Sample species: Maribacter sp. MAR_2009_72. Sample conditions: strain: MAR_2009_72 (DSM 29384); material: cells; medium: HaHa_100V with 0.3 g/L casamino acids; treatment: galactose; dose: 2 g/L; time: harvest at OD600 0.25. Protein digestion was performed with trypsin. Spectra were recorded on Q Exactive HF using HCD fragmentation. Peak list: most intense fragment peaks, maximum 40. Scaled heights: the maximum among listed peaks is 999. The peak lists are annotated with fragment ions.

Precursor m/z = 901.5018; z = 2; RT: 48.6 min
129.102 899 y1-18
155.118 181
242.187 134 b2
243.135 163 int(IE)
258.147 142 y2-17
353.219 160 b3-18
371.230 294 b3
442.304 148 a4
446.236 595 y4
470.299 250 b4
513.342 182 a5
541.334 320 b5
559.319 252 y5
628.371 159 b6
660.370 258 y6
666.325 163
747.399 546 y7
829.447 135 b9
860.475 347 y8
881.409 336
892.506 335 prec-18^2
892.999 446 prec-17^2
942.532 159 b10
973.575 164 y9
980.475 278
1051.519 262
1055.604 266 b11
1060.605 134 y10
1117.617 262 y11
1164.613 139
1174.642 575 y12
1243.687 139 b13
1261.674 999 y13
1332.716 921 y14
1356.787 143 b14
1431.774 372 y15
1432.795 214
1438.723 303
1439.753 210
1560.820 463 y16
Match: KIEVASGGSLLSTLGNQK, 0.99
Molecular formula: C77H136N22O27; Calculated monoisotopic mass: 1800.9945 Da; Precursor mass error: -3.0 ppm; Share of listed intensity explained: 83%; Protein: Na(+)-translocating NADH-quinone reductase subunit F (nqrF, A0ABY0U1D3); Protein positions: 51-68; Measured neutral mass: 1800.989 Da; Stretches of unproven order: K1-I2, G15-K18